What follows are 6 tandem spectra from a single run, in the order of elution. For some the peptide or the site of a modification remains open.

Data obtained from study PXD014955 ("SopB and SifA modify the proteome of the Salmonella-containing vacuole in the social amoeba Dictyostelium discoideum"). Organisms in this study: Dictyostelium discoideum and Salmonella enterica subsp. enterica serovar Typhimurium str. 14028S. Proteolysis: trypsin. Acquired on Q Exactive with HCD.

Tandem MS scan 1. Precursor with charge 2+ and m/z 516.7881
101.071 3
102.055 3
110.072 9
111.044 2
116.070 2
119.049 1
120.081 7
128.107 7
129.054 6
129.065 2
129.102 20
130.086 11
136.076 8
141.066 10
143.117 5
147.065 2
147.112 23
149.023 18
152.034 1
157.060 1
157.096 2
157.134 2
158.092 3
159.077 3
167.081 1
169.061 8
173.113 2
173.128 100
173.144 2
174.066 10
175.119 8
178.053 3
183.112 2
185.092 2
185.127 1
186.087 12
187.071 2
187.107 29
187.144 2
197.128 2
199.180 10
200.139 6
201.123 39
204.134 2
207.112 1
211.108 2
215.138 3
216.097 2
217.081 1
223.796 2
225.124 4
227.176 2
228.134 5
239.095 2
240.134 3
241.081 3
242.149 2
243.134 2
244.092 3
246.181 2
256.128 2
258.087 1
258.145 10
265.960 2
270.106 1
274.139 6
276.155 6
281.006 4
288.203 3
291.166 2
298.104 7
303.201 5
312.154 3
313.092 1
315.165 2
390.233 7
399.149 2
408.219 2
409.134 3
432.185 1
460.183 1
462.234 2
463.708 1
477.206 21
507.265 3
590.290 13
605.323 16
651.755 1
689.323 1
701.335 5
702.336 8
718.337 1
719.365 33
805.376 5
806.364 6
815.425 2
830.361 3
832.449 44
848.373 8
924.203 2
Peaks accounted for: [(101.071, "imm Q"), (129.102, "y1-H2O"), (130.086, "y1-NH3"), (147.112, "y1"), (157.096, "internal-GV"), (173.128, "a2"), (183.112, "b2-H2O"), (199.180, "internal-IL-CO"), (200.139, "internal-LN-CO"), (201.123, "b2"), (216.097, "internal-SQ"), (227.176, "internal-IL"), (228.134, "internal-LN"), (246.181, "y2"), (303.201, "y3"), (315.165, "internal-LNS"), (390.233, "y4"), (408.219, "y8-NH3++"), (605.323, "y6"), (702.336, "y7-NH3"), (719.365, "y7"), (815.425, "y8-NH3"), (832.449, "y8")]
Proposed peptides:
1) SILNSQSGVK	0.98
Modified residues: none; Theoretical neutral mass: 1031.5611 Da; Intensity explained: 51%; Source protein: Formin-B (forB, Q54SP2); Stretches of unproven order: S1-I2, S5-Q6

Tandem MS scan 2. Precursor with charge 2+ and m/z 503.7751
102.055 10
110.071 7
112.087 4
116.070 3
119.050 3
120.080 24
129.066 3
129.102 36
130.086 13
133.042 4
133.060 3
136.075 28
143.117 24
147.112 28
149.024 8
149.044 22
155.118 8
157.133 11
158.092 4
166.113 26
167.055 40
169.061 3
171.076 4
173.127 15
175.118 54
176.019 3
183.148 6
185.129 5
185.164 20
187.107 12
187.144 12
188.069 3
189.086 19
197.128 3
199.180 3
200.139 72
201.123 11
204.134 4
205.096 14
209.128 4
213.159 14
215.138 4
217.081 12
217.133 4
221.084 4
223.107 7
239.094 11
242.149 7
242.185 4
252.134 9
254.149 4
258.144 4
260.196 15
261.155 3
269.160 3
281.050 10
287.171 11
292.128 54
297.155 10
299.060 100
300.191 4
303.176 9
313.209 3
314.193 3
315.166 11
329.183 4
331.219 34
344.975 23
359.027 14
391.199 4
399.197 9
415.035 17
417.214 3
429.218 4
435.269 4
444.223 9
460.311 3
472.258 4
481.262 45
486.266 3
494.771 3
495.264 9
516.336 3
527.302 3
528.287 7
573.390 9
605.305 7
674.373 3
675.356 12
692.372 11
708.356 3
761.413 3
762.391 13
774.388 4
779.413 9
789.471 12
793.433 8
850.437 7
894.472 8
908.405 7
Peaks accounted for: no ion series assigned
Proposed peptides: unidentified

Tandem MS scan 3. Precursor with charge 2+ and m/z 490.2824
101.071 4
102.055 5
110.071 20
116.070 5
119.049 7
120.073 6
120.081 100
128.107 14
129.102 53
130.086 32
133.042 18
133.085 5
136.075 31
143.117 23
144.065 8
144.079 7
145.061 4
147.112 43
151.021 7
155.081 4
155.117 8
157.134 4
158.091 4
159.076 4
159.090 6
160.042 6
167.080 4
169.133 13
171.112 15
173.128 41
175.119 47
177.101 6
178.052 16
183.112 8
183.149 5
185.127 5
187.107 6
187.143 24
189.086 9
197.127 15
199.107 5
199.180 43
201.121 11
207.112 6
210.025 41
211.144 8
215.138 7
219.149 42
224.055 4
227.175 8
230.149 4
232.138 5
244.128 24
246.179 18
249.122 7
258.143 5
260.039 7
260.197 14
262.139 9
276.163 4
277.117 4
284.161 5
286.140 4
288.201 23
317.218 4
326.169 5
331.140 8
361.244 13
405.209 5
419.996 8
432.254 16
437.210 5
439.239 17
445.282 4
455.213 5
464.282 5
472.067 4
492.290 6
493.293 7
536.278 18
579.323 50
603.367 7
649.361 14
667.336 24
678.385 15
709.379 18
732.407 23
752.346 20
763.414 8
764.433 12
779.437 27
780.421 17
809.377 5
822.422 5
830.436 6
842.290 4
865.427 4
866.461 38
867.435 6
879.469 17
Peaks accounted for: [(120.081, "imm F"), (158.091, "y1-NH3"), (173.128, "a2"), (175.119, "y1"), (183.112, "b2-H2O"), (201.121, "b2"), (258.143, "internal-SGL"), (284.161, "b3-H2O"), (288.201, "y2"), (405.209, "internal-FSGL"), (432.254, "y4"), (579.323, "y5"), (678.385, "y6"), (779.437, "y7"), (866.461, "y8")]
Proposed peptides:
1) ISTVFSGLR	0.98
Modified residues: none; Theoretical neutral mass: 978.5498 Da; Intensity explained: 28%; Stretches of unproven order: S6-G7

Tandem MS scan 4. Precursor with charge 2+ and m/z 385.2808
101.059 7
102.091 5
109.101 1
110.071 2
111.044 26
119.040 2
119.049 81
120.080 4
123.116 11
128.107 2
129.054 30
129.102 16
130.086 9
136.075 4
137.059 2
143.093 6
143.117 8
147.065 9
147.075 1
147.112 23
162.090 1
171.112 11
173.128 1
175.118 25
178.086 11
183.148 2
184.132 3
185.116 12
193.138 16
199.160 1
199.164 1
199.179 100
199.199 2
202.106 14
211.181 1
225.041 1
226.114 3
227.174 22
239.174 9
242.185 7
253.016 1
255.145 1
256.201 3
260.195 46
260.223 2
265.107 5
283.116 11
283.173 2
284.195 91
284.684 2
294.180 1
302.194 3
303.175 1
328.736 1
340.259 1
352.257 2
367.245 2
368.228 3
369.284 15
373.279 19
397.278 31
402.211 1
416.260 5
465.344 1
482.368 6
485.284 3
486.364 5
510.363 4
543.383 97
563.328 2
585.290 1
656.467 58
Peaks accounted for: [(129.102, "y1-H2O"), (130.086, "y1-NH3"), (143.117, "internal-LG-CO"), (147.112, "y1"), (171.112, "internal-LG"), (199.179, "a2"), (227.174, "b2"), (242.185, "y2-H2O"), (256.201, "a3"), (260.195, "y2"), (284.195, "b3"), (328.736, "y6++"), (340.259, "internal-III"), (369.284, "a4"), (373.279, "y3"), (397.278, "b4"), (482.368, "a5"), (486.364, "y4"), (510.363, "b5"), (543.383, "y5"), (656.467, "y6")]
Proposed peptides:
1) ILGIIIK	0.90
Modified residues: none; Theoretical neutral mass: 768.5473 Da; Intensity explained: 62%; Stretches of unproven order: none

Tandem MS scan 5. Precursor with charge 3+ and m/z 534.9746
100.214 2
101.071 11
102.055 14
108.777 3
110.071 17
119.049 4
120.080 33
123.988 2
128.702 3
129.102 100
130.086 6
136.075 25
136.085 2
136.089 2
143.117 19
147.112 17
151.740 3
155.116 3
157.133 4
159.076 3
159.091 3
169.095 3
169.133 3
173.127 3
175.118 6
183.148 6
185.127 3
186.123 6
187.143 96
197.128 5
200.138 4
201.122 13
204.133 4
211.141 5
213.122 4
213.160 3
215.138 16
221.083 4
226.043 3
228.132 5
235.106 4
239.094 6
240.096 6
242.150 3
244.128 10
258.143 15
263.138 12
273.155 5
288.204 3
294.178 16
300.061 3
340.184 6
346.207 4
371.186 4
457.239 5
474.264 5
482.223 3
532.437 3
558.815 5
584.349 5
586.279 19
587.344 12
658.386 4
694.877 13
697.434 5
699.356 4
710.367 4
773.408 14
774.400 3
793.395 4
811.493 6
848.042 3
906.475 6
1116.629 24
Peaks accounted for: [(101.071, "imm Q"), (102.055, "imm E"), (120.080, "imm F"), (129.102, "y1-H2O"), (130.086, "y1-NH3"), (147.112, "y1"), (187.143, "a2"), (197.128, "b2-H2O"), (204.133, "y3++"), (215.138, "b2"), (258.143, "internal-ISG"), (273.155, "internal-SGK"), (294.178, "y2"), (340.184, "internal-PLE"), (558.815, "y9++"), (584.349, "b6"), (697.434, "b7"), (710.367, "internal-PLEIQE"), (1116.629, "y9")]
Proposed peptides:
1) TISGKPLEIQEIFK	0.90
Modified residues: none; Theoretical neutral mass: 1601.9029 Da; Intensity explained: 54%; Source protein: AP-2 complex subunit alpha-2 (ap2a1-1, Q86KI1); Stretches of unproven order: T1-I2, S3-K5, E8-E11

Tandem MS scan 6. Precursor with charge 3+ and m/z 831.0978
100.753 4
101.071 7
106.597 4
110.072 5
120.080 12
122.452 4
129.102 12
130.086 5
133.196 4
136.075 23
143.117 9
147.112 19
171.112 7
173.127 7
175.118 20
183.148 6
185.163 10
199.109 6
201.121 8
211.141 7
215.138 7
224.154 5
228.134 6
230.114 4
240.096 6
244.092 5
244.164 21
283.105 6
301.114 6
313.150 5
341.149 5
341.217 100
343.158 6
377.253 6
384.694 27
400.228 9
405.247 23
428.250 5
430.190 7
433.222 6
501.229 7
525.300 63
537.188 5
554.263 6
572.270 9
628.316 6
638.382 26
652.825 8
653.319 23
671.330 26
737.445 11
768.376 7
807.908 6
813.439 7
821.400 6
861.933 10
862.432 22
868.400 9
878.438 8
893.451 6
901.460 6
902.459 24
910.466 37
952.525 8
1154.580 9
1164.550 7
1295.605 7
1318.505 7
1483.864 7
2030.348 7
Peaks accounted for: no ion series assigned
Proposed peptides: no reliable match